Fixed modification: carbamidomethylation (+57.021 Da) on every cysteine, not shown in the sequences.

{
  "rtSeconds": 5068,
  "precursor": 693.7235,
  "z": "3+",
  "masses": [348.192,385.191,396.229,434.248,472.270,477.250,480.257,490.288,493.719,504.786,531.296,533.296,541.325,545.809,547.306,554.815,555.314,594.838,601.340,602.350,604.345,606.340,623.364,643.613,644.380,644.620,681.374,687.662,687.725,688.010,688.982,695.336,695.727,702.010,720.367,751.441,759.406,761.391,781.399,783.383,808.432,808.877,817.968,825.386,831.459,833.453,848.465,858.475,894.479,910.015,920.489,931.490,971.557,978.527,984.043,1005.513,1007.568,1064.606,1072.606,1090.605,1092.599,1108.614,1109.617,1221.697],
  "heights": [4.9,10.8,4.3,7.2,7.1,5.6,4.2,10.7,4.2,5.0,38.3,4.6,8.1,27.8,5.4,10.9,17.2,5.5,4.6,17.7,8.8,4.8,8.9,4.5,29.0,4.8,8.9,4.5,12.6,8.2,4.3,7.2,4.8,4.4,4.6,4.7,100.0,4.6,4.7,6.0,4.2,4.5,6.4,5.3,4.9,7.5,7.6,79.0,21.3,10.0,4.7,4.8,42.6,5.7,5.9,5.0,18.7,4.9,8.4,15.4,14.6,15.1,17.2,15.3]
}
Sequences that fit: {"IFSPHVVNLTLVDLPGMVK": "very strong"}
Mods: none; Formula: C97H159N23O25S; Precursor mass error: -5.4 ppm; Matched intensity: 67%; Cleavages seen: 12 of 18; Peptide ends: one end was not made by the enzyme; Residues the ladder does not order: I1-F2, H5-V6, V7-N8, G16-K19
Fragment ions: 759.406 -> y7; 858.475 -> y8; 971.557 -> y9; 531.296 -> y5; 644.380 -> y6; 545.809 -> b10-H2O++; 894.479 -> b8; 1007.568 -> b9; 602.350 -> b11-H2O++; 1109.617 -> b10 isotope; 1090.605 -> b10-H2O; 1221.697 -> b11; 1108.614 -> b10; 687.725 -> parent-H2O+++; 554.815 -> b10++; 385.191 -> internal PGMV; 910.015 -> y17++; 681.374 -> b6; 1072.606 -> y10; 434.248 -> y4; 817.968 -> y15++; 348.192 -> b3

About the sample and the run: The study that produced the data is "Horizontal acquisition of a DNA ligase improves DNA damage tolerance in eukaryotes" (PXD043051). The material is from Adineta vaga. Sample conditions: material: whole animal soluble protein extract. Proteolytic enzyme: trypsin. The spectra were recorded on timsTOF Pro.